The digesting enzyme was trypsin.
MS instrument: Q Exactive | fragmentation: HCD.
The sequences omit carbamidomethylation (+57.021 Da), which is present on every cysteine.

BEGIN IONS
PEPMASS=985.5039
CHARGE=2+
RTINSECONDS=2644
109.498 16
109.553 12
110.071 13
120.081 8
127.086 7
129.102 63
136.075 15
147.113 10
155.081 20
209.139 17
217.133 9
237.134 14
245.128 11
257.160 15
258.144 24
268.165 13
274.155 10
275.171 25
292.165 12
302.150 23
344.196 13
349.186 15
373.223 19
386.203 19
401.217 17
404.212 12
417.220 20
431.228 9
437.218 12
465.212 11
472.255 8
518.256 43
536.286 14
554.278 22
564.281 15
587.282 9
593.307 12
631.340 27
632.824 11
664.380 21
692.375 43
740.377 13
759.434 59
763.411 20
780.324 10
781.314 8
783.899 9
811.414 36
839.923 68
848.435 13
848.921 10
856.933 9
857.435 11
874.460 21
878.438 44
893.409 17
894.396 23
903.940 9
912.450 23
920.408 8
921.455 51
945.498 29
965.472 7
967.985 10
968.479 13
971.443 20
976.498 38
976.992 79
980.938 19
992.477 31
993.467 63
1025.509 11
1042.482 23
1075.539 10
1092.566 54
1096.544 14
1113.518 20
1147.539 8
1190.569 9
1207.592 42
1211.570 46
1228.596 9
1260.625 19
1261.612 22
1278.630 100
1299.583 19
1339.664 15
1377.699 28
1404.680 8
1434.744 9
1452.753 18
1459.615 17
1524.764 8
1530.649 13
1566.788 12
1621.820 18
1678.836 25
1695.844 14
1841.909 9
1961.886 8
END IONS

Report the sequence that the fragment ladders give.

Precursor m/z 985.5039 at 2+ works out to 1968.993 Da neutral mass.

In the y series, reading runs from the C-terminus and begins at water plus a proton (19.018):
y1 147.113: +128.095 = K
y2 275.171: +128.058 = Q
y3 404.212: +129.041 = E
y4 518.256: +114.044 = N
y5 631.340: +113.084 = L/I
y6 759.434: +128.094 = K
y7 874.460: +115.026 = D
y8 945.498: +71.038 = A
y9 1092.566: +147.068 = F
y10 1207.592: +115.026 = D
y11 1278.630: +71.038 = A
y12 1377.699: +99.069 = V
y13 1524.764: +147.065 = F
y14 1621.820: +97.056 = P
y15 1678.836: +57.016 = G
y16 1841.909: +163.073 = Y
From the final y ion to the full peptide (MH+): 128.09 = K

From the N-terminus, the b series, with one proton (1.007) as its origin:
b2 292.165: +291.158 = a gap that fits K + Y (order open)
b3 349.186: +57.021 = G
b5 593.307: +244.121 = a gap that fits F + P, or L/I + M (order open)
b6 692.375: +99.068 = V
b7 763.411: +71.036 = A
b8 878.438: +115.027 = D
b9 1025.509: +147.071 = F
b10 1096.544: +71.035 = A
b11 1211.570: +115.026 = D
b12 1339.664: +128.094 = K
b13 1452.753: +113.089 = L/I
b14 1566.788: +114.035 = N
b15 1695.844: +129.056 = E
Last b -> MH+ - H2O (whole peptide): 256.15 = a gap that fits K + Q (order open)

Spectrum assigned to KYGPFVADFADKLNEQK (calc. 1968.995 Da). Note that the steps do not separate L from I.

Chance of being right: 99%
Ions assigned: 147.113 (y1), 275.171 (y2), 404.212 (y3), 518.256 (y4), 631.340 (y5), 759.434 (y6), 874.460 (y7), 945.498 (y8), 1092.566 (y9), 1207.592 (y10), 1278.630 (y11), 1377.699 (y12), 1524.764 (y13), 1621.820 (y14), 811.414 (y14++), 1678.836 (y15), 839.923 (y15++), 1841.909 (y16), 921.455 (y16++), 292.165 (b2), 349.186 (b3), 593.307 (b5), 692.375 (b6), 763.411 (b7), 878.438 (b8), 1025.509 (b9), 1096.544 (b10), 1211.570 (b11), 1339.664 (b12), 1452.753 (b13), 1566.788 (b14), 783.899 (b14++), 1695.844 (b15), 912.450 (b16++), 129.102 (y1-H2O), 257.160 (y2-H2O), 258.144 (y2-NH3), 386.203 (y3-H2O), 857.435 (y7-NH3), 1075.539 (y9-NH3), 1190.569 (y10-NH3), 1260.625 (y11-H2O), 1261.612 (y11-NH3), 274.155 (b2-H2O), 1434.744 (b13-H2O), 903.940 (b16-NH3++), 664.380 (a6), 976.498 (p-H2O++), 976.992 (p-NH3++), 127.086 (internal-GP-CO), 155.081 (internal-GP), 217.133 (internal-PF-CO), 245.128 (internal-PF), 302.150 (internal-GPF), 344.196 (internal-PFV), 401.217 (internal-GPFV), 465.212 (internal-YGPF), 120.081 (immonium F), 136.075 (immonium Y)